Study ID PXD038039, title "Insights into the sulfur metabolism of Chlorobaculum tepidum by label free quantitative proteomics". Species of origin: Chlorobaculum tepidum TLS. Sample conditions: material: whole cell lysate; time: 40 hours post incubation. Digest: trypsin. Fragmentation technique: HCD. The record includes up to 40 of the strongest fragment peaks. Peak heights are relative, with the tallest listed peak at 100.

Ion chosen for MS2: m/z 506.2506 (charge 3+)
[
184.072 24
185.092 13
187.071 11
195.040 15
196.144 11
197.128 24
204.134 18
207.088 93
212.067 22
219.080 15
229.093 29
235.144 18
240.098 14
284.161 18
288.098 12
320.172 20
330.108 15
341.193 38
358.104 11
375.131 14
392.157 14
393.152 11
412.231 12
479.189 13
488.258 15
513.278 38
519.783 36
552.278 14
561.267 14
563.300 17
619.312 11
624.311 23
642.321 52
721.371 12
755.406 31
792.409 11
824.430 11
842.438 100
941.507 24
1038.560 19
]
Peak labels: y2 = 204.13 | y3 = 341.19 | y4 = 412.23 | y5 = 513.28 | y6 = 642.32 | y7 = 755.41 | y8 = 842.44 | y9 = 941.51 | y10 = 1038.56 | y10++ = 519.78 | y11++ = 563.30 | b2 = 229.09 | b3 = 392.16 | b4 = 479.19 | y6-H2O = 624.31 | y8-H2O = 824.43 | b2-NH3 = 212.07 | b3-NH3 = 375.13 | int SP = 185.09 | int PV = 197.13 | int SPV = 284.16
Proposed sequence: NNYSPVSIETAHGK
Chance of being right: 99%
Modified residues: none
Monoisotopic mass: 1515.7318 Da
Precursor mass error: -1.2 ppm
Matched intensity: 62%
Bond coverage: 11 of 13
Taxon: Chlorobaculum tepidum
Precursor neutral mass: 1515.730 Da
Residues whose order the peaks leave open: G13-K14